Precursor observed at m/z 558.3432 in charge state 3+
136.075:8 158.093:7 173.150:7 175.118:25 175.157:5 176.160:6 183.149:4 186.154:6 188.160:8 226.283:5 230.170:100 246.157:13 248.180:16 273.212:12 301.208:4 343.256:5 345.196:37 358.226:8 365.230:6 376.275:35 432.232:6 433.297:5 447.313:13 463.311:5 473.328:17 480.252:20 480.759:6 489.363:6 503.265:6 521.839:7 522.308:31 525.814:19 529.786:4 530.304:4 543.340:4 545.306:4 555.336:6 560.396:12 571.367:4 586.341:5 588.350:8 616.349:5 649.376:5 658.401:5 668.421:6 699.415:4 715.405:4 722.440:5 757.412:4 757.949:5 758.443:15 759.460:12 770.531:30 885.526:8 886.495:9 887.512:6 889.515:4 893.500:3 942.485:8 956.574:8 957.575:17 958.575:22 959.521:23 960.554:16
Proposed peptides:
1) (tmt)-QATTPK(tmt)PDK(tmt) - high
Modified residues: a TMT 6/10/11-plex tag on the N-terminus, a TMT 6/10/11-plex tag on K6 and a TMT 6/10/11-plex tag on K9
Molecular formula: C66[13C]12H132N15[15N]3O21
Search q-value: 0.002
Protein match: Biorientation of chromosomes in cell division protein 1-like 1 (BOD1L1, Q8NFC6)
Organism: Homo sapiens
Stretches of unproven order: A2-T3, P5-K6
Interpreted peaks: 230.170 [whole tag], 376.275 [y(1)], 246.157 [y(2)^2], 358.226 [b(1)], 588.350 [y(3)], 521.839 [y(5)^2], 649.376 [b(8)^2], 658.401 [y(8)^2], 530.304 [b(3)], 543.340 [b(6)^2]

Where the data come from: Species: Homo sapiens. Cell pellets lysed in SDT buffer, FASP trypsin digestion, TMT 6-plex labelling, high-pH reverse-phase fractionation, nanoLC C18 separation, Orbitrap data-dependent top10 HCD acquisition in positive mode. Conditions of this sample: strain: SaOS-2; material: osteosarcoma cells; tmt mix: MST4 overexpression and empty vector control, three replicates each. Proteolysis: trypsin. Spectra from Orbitrap Fusion, fragmentation method HCD.